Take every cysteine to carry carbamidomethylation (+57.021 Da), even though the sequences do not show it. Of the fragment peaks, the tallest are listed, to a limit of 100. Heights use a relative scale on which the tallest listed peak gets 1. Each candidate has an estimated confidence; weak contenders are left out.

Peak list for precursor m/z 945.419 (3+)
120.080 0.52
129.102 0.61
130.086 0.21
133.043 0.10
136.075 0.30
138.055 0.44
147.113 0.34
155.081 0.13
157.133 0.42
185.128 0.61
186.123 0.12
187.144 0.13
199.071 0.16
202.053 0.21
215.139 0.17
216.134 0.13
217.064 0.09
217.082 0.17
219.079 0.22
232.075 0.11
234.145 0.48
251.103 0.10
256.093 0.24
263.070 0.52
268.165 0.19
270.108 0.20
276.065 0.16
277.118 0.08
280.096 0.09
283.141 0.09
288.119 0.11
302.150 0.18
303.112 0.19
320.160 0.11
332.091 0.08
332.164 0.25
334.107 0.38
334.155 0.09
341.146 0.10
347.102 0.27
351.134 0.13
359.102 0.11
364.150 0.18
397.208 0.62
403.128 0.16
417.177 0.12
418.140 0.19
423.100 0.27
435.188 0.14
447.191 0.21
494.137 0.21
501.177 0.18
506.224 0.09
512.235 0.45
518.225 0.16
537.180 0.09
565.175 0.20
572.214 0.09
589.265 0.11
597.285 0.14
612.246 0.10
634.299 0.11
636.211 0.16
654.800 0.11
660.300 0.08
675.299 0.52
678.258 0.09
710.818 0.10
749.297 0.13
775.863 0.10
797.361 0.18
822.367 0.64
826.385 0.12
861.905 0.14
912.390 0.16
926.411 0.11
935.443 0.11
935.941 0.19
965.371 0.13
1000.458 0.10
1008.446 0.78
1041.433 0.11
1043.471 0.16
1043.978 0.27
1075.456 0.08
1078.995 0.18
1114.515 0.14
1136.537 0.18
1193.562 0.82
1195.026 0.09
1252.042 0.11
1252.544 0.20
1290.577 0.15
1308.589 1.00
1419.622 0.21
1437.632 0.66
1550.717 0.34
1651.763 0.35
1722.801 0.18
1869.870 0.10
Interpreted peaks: y10+ (1308.59) | y9+ (1193.56) | y7+ (1008.45) | y11+ (1437.63) | y6+ (822.37) | y3+ (397.21) | y1-H2O+ (129.10) | b2+ (185.13) | y5+ (675.30) | imm F (120.08) | M[+15.9949]D internal (263.07) | y2+ (234.15) | y4+ (512.24) | a2+ (157.13) | AM[+15.9949]D internal (334.11) | y13+ (1651.76) | y12+ (1550.72) | y1+ (147.11) | imm Y (136.08) | DCA internal (347.10) | M[+15.9949]DC internal (423.10) | y17++ iso1 (1043.98) | b3+ (332.16) | AM[+15.9949] internal (219.08) | AM[+15.9949]DC internal (494.14) | b4+ (447.19) | y1-NH3+ (130.09) | y11-H2O+ (1419.62) | ASE-H2O internal (270.11) | y21++ iso1 (1252.54) | DCAA internal (418.14) | b3-CH4SO+ (268.17) | y15++ iso1 (935.94) | CAA internal (303.11) | SEF internal (364.15) | y14+ (1722.80) | y8+ (1136.54) | FAT-H2O internal (302.15) | y18++ (1079.00) | SE internal (217.08) | TL internal (215.14) | y17++ (1043.47) | SE-H2O internal (199.07) | DC internal (276.07) | y10-H2O+ (1290.58) | y9++ (597.29) | ASEF internal (435.19) | y19++ (1114.52) | y14++ (861.91) | TL-CO internal (187.14) | b9+ (965.37) | b7+ (749.30) | y2-H2O+ (216.13) | y13++ (826.39) | GK internal (186.12) | ASE internal (288.12) | y21++ (1252.04) | y15++ (935.44) | CA internal (232.08) | FAT internal (320.16) | y10++ (654.80) | imm C(cam) (133.04) | y15+ (1869.87) | y12++ (775.86) | WFYD internal (612.25) | YS internal (251.10) | WF internal (334.16) | b6+ (678.26) | EF internal (277.12)
First choice: IAM[+15.9949]DCAASEFATLEN[+0.9840]GKWFYDYSK
Assignment confidence: 0.99
PTMs: oxidation on M3 and deamidation on N15
Theoretical neutral mass: 2833.2251 Da
Explained intensity: 81%
Bond coverage: 21 of 23
From protein: Enolase (eno, A0A2A6EF08)
Location: 238-261
Taxon: Prevotella intermedia
Observed mass: 2833.235 Da

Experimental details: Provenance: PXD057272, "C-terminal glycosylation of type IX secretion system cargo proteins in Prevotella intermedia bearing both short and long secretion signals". The sample was taken from Prevotella intermedia ATCC 25611 = DSM 20706. Experimental condition: strain: ATCC 25611; medium: brain-heart infusion and tryptic soy broth with hemin, vitamin K and cysteine; time: 24 h growth. Proteolysis was carried out with trypsin. The instrument used was Orbitrap Fusion Lumos.